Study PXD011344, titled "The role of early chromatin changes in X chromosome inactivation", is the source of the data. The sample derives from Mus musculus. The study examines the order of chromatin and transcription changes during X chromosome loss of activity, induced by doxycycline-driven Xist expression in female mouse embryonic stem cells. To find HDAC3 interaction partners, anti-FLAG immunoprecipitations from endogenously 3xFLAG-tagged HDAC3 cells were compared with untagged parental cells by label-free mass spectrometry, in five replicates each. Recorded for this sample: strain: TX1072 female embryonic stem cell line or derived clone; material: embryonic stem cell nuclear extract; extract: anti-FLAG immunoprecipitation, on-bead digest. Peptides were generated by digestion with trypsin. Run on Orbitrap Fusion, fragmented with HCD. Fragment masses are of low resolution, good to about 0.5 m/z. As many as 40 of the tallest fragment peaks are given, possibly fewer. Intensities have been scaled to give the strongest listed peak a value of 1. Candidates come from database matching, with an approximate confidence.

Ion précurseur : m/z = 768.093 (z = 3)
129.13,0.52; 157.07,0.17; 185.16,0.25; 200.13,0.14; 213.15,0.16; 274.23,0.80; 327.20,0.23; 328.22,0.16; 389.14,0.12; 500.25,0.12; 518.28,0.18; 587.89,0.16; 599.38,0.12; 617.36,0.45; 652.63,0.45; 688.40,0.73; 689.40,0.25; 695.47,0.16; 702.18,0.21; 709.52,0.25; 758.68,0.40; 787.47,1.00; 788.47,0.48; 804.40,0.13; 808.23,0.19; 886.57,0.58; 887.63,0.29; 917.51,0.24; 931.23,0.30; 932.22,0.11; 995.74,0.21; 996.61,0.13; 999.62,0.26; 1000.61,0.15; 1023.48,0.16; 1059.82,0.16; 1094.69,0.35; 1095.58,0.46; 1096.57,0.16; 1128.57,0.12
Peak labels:
y2 +VR	274.23
y3 +D	389.14
y4 +E	518.28
y5 +V	617.36
y6 +A	688.40
y7 +V	787.47
y8 +V	886.57
y9 +L	999.62
y10 +E	1128.57
y16++	931.23
y17++ +E	995.74
y18++ +K	1059.82
y19++ +A	1095.58
b2 +IA	185.16
b7	804.40
b8 +L	917.51
b10++ +KE	587.89
b11++ +E	652.63
b13++ +LV	758.68
b14++ +V	808.23
y5-H2O	599.38
y6 isotope	689.40
y7 isotope	788.47
y9 isotope	1000.61
Best hit: IAKESQFLKEELVVAVEDVR
Match confidence: secure
Modified residues: none | Chemical formula: C103H172N26O33 | Share of listed intensity explained: 71% | Bond coverage: 15 of 19 | Species: Mus musculus | Measured neutral mass: 2301.257 Da